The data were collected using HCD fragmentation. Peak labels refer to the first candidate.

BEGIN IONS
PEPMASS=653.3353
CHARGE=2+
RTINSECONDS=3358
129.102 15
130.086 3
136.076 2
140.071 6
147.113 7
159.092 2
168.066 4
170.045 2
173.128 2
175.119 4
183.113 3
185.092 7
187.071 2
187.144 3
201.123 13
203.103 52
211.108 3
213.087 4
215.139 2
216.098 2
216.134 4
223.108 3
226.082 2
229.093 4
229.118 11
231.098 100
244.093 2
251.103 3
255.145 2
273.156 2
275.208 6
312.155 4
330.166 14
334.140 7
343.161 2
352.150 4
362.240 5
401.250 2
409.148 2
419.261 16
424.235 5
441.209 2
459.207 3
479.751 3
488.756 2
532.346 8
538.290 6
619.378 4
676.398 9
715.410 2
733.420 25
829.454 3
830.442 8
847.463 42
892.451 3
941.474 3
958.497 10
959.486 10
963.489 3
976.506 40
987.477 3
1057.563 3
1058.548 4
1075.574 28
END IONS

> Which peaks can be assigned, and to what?
147.113: y1 +K
275.208: y2 +K
362.240: y3 +S
419.261: y4 +G
532.346: y5 +L
619.378: y6 +S
676.398: y7 +G
733.420: y8 +G
847.463: y9 +N
424.235: y9^2+
976.506: y10 +E
488.756: y10^2+
1075.574: y11 +V
538.290: y11^2+
231.098: b2 +TE
330.166: b3 +V
459.207: b4 +E
129.102: y1-H2O
130.086: y1-NH3
401.250: y4-H2O
715.410: y8-H2O
829.454: y9-H2O
830.442: y9-NH3
958.497: y10-H2O
959.486: y10-NH3
479.751: y10-H2O^2+
1057.563: y11-H2O
1058.548: y11-NH3
213.087: b2-H2O
312.155: b3-H2O
203.103: a2
173.128: int SL-CO
183.113: int SL-H2O
201.123: int SL
211.108: int EV-H2O
216.098: int EN-CO
216.134: int SK
226.082: int EN-H2O
229.093: int NGG
229.118: int EV
244.093: int EN
255.145: int GSK-H2O
273.156: int GSK
343.161: int VEN

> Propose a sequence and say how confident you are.
TEVENGGSLGSKK
Match confidence: 99%
Also possible: none

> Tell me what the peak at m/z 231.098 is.
The signal at m/z 231.098 corresponds to b2, namely the first 2 residues (TE), charge 1+.

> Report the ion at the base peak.
The annotation at m/z 231.098 is b2, which stands for the first 2 residues (TE), charge 1+.